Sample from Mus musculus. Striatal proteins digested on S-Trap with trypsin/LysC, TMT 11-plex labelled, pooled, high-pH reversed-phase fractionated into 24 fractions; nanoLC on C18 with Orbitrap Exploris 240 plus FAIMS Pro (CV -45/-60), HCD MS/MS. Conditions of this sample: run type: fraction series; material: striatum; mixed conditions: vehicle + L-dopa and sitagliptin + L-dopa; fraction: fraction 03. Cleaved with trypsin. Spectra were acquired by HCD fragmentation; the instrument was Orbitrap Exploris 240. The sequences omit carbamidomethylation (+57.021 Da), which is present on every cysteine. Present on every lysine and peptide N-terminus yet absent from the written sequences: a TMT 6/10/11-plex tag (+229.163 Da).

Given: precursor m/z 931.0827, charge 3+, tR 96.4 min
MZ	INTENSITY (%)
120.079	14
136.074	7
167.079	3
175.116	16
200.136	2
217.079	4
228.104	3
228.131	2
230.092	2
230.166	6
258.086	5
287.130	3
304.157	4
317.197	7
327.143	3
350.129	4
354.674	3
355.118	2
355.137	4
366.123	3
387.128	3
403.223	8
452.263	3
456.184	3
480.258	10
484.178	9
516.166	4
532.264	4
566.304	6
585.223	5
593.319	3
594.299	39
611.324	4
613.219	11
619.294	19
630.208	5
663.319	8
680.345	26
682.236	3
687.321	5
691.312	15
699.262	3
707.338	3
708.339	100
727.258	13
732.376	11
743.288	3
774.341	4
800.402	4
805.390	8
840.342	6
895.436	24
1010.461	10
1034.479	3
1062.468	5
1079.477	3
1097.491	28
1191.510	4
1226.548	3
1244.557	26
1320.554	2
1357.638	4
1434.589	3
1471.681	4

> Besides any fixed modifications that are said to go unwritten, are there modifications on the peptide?
No reportable modification.

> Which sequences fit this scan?
SYNNPPCEENLFSDYISEVER (confident, 99%)

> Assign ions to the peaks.
  175.116 y1
  304.157 y2
  403.223 y3
  532.264 y4
  619.294 y5
  732.376 y6
  895.436 y7
  1010.461 y8
  1097.491 y9
  1244.557 y10
  1357.638 y11
  1471.681 y12
  317.197 b1
  480.258 b2
  594.299 b3
  708.339 b4
  805.390 b5
  1062.468 b7
  1191.510 b8
  1320.554 b9
  1434.589 b10
  287.130 y2-NH3
  1079.477 y9-H2O
  1226.548 y10-H2O
  691.312 b4-NH3
  452.263 a2
  566.304 a3
  680.345 a4
  1034.479 a7
  200.136 int NL-CO
  217.079 int SE
  228.131 int NL
  230.092 int PC-CO
  258.086 int PC
  350.129 int FSD
  355.137 int PPC
  366.123 int SDY
  387.128 int PCE
  484.178 int PPCE
  516.166 int PCEE
  613.219 int PPCEE
  630.208 int PCEEN
  727.258 int PPCEEN
  743.288 int PCEENL
  120.079 imm(F)
  136.074 imm(Y)
  230.166 cleaved tag

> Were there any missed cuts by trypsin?
The peptide contains none.